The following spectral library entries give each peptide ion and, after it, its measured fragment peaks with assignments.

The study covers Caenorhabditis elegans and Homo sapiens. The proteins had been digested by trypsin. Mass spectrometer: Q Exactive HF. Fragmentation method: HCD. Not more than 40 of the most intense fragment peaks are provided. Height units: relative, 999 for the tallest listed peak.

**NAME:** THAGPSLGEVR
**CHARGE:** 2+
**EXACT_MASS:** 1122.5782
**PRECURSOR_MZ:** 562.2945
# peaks
  84.044=232 Imm-E-18
  84.081=535
  86.096=525 Imm-L/I
  87.055=160
  97.984=179
  102.055=180 Imm-E
  110.071=812 Imm-H
  119.081=132
  120.080=147
  129.102=773
  130.086=263
  136.075=410
  147.112=467
  167.093=232
  175.103=153
  175.119=999 y1
  195.087=340
  204.134=528
  222.085=199
  225.095=160
  228.133=154
  230.113=452
  239.114=966 b2
  257.160=149 y2-17
  267.107=184
  274.185=272 y2
  303.641=834
  310.148=323 b3
  315.166=236
  333.175=389
  335.193=168
  359.153=229
  544.276=156
  590.289=140
  757.415=165 y7
  814.438=364 y8
  820.419=281
  856.165=130
  885.484=712 y9
  886.476=263
$$$$
Est. probability: 99%